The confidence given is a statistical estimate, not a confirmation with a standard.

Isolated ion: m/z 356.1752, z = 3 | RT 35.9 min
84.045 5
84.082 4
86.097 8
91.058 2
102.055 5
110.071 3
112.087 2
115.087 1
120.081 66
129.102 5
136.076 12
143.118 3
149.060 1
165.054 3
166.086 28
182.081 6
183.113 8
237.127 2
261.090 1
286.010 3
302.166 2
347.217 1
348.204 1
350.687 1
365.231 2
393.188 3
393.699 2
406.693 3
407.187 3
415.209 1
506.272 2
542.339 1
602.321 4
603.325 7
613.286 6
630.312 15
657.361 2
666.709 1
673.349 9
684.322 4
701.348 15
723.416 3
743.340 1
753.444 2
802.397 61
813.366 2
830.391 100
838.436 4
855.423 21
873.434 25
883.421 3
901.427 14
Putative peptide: RMRGEAEAF [secure]
Molecular formula: C44H71N15O14S; Theoretical neutral mass: 1065.5026 Da; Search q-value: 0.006; From protein: Flotillin-1 (FLOT1, O75955); Residues: 317-325; Protein's organism: Homo sapiens; Order taken from the database: R1-E5
Annotated peaks:
166.086,y1 +F
630.312,b5
701.348,b6 +A
830.391,b7 +E
901.427,b8 +A
613.286,b5-NH3
684.322,b6-NH3
813.366,b7-NH3
406.693,b7-H2O++
407.187,b7-NH3++
883.421,b8-H2O
602.321,a5
673.349,a6
802.397,a7
873.434,a8
84.045,Imm-E-H2O
102.055,Imm-E
112.087,Imm-R-NH3
120.081,Imm-F

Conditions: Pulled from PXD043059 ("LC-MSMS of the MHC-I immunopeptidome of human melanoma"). The material is from Homo sapiens. Sample details: extract: MHC class I immunoprecipitated peptides. Prep note: protease digestion skipped. The data come from orbitrap.